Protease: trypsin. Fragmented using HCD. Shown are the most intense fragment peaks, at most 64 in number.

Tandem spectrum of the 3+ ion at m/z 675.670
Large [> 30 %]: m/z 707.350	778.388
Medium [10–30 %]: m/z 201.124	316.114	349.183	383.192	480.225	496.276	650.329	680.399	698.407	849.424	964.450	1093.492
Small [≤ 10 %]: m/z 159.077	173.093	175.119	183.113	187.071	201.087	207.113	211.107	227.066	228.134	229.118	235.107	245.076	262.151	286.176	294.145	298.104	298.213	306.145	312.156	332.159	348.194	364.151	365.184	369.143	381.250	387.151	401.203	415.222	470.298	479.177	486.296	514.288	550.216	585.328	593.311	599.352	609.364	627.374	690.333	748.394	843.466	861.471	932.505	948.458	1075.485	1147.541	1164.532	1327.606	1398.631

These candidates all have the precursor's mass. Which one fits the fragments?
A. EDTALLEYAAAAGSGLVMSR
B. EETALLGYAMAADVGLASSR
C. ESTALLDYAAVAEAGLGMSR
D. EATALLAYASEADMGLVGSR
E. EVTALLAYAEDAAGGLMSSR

EVTALLAYAEDAAGGLMSSR (E).

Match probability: 99%
Marked peaks: int DA-28 (159.077); int TA (173.093); y1 (175.119); int DA (187.071); int AE (201.087); a2 (201.124); int AY-28 (207.113); b2-18 (211.107); int ED-18 (227.066); int GGL (228.134); b2 (229.118); int AY (235.107); int ED (245.076); y2 (262.151); int TAL (286.176); int AED-18 (298.104); int ALL (298.213); int AYA (306.145); b3-18 (312.156); int AED (316.114); y3-17 (332.159); int LAY (348.194); y3 (349.183); int YAE (364.151); b4-18 (383.192); int AEDA (387.151); b4 (401.203); int YAED (479.177); y4 (480.225); a5 (486.296); b5-18 (496.276); b5 (514.288); y5 (593.311); b6-18 (609.364); b6 (627.374); y6 (650.329); b7-18 (680.399); b7 (698.407); y7 (707.350); y8 (778.388); b8-18 (843.466); y9 (849.424); b8 (861.471); b9 (932.505); y10 (964.450); y11-18 (1075.485); y11 (1093.492); y12 (1164.532); y13 (1327.606); y14 (1398.631)